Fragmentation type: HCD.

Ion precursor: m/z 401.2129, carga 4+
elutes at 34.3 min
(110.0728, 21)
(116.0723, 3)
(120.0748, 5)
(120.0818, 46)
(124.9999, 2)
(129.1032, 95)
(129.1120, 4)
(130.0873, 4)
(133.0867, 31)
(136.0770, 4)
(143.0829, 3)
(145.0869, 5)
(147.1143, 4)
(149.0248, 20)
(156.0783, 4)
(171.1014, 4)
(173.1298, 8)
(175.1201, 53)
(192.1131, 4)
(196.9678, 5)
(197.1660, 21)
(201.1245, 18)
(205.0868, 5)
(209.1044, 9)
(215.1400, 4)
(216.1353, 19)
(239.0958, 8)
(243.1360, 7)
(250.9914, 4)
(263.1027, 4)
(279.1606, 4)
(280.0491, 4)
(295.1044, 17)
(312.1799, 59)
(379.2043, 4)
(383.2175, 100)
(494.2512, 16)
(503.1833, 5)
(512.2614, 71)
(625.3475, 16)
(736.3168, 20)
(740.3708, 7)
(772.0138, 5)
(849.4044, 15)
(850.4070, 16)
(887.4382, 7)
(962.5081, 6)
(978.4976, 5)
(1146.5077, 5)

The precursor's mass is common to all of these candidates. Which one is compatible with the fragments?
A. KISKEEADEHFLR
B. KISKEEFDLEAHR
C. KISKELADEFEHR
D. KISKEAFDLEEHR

Answer: B
Matching b and y ions: 2 for A, 8 for B, 2 for C and 2 for D.

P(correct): 99%
Fragment ions:
110.0728: imm H
120.0818: imm F
173.1298: int. IS-CO
175.1201: y1
192.1131: y3(2+)
201.1245: int. IS
209.1044: int. AH
215.1400: int. LE-CO
216.1353: int. SK
243.1360: int. LE
263.1027: int. FD
312.1799: y2
383.2175: y3
494.2512: y4-H2O
512.2614: y4
625.3475: y5
740.3708: y6
887.4382: y7